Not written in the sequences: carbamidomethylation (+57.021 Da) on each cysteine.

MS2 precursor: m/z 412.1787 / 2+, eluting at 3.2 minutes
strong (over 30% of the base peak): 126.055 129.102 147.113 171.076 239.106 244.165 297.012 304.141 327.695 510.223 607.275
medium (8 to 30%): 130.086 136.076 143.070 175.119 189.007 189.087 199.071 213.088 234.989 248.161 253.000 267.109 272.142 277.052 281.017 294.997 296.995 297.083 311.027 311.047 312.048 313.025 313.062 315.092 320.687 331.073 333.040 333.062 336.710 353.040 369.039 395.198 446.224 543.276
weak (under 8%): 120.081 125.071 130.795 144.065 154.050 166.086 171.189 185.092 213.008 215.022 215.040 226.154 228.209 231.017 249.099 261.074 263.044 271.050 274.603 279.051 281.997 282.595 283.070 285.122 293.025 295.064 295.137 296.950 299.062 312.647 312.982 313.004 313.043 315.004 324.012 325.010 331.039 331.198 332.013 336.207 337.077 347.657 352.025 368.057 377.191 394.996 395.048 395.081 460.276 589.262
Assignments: 147.113 [y1 +K] | 248.161 [y2 +T] | 395.198 [y3 +M[+15.9949]] | 510.223 [y4 +D] | 607.275 [y5 +P] | 304.141 [y5 2+] | 347.657 [y6 2+ +S] | 129.102 [y1-H2O] | 130.086 [y1-NH3] | 331.198 [y3-CH4SO] | 446.224 [y4-CH4SO] | 543.276 [y5-CH4SO] | 589.262 [y5-H2O] | 272.142 [y5-CH4SO 2+] | 295.137 [y5-H2O 2+] | 199.071 [b2-H2O] | 189.087 [a2]
Best match: ESPDM[+15.9949]TK (firm)
Elemental formula: C32H54N8O15S; Monoisotopic mass: 822.3429 Da; Error: -0.1 ppm; Protein match: Nucleolysin TIAR (TIAL1, Q01085); Location: 277-283; Taxon: Homo sapiens; Stretches of unproven order: none

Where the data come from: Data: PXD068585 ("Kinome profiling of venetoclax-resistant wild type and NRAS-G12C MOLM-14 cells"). The sample comes from Homo sapiens. The study asks how acute myeloid leukemia cells become resistant to venetoclax and gilteritinib, with RAS pathway stimulation as the suspected cause. Kinome profiling by multiplexed kinase inhibitor bead enrichment compared MOLM-14 cells with wild type or G12C-mutant NRAS, either treatment-naive or venetoclax resistant. Sample details: strain: MOLM-14; material: cells; genotype: NRAS G12C; extract: multiplexed kinase inhibitor bead enrichment. The protein sample was treated with trypsin for digestion. Acquired on Q Exactive HF with HCD.